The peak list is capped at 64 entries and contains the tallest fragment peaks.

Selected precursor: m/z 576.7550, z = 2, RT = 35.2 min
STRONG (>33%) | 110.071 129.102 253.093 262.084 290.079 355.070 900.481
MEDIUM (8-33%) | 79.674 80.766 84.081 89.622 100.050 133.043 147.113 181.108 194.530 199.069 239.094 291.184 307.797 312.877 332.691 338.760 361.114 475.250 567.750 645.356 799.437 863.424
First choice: C[+57.0215]EAM[+15.9949]GLDVNK - firm, 99%
Formula: C45H77N13O18S2
Mass error: +0.3 ppm
Share of listed intensity explained: 35%
Backbone bonds with an ion: 5 of 9
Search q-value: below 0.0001
Order not fixed by the main ion series: C1-E2, G5-L6, D7-N9
Fragment annotation: 84.081 immonium K-17, 129.102 y1-18, 133.043 a1, 147.113 y1, 262.084 a2, 290.079 b2, 361.114 b3, 475.250 y4, 567.750 prec-18(2+), 645.356 y6, 863.424 y8

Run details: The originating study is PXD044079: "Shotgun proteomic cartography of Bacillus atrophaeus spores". Material from Bacillus atrophaeus ATCC 9372 was analysed. Protein digestion was performed with trypsin. Acquired on Q Exactive HF.